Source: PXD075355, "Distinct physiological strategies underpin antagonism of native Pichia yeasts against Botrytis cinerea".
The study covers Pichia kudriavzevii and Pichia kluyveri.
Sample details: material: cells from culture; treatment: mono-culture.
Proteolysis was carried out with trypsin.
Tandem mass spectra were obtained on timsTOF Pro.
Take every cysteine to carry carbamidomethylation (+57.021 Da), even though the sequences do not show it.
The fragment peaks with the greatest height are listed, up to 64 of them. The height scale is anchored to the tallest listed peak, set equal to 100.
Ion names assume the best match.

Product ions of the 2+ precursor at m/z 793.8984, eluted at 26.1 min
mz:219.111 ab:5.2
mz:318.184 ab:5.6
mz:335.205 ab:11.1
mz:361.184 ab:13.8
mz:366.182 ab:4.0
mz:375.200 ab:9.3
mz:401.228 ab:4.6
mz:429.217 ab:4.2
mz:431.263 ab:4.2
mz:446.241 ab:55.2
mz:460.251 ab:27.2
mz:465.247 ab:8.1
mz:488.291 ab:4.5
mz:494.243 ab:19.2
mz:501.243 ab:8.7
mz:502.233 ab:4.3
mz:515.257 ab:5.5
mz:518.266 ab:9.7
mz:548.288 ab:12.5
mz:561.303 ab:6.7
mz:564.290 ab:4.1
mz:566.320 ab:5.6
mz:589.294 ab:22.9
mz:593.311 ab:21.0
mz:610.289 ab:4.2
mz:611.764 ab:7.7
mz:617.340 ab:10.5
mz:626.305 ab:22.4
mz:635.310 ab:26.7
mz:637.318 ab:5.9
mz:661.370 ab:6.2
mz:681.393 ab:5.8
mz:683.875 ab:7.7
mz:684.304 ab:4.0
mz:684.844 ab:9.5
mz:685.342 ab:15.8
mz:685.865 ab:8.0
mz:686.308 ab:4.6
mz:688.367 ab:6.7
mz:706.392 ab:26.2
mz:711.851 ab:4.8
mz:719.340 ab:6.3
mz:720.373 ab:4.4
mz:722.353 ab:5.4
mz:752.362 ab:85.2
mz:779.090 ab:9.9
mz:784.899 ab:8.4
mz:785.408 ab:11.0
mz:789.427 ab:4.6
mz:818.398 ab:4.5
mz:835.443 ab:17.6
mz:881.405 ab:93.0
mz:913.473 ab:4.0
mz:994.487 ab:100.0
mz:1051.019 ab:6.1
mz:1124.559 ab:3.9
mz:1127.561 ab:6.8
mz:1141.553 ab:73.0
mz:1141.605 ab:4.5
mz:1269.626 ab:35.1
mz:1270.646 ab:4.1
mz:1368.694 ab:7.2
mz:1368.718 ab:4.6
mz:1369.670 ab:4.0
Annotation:
219.11: b2
318.18: b3
361.18: y3
429.22: b4-NH3
446.24: b4
460.25: y4
488.29: int. VQFL
518.27: int. QFLE
589.29: y5
593.31: b5
626.31: y10-H2O^2+
635.31: y10^2+
684.84: y11^2+
685.34: y11^2+ isotope
706.39: b6
711.85: y12-NH3^2+
720.37: y12^2+
752.36: y6
784.90: parent-H2O^2+
818.40: b7-NH3
835.44: b7
881.41: y7
994.49: y8
1127.56: b9
1141.55: y9
1269.63: y10
1368.69: y11
Shortlist: {"FAVQFLEYEVDAR": 0.99}
Monoisotopic mass: 1585.7777 Da
Precursor error: +2.9 ppm
Cleavages seen: 10 of 12
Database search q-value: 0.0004
Protein match: Purine nucleoside permease (BOH78_0094, A0A099P6B4)
Location: 169-181
Taxon: Pichia kudriavzevii
Precursor neutral mass: 1585.782 Da
Residues whose order the peaks leave open: D11-R13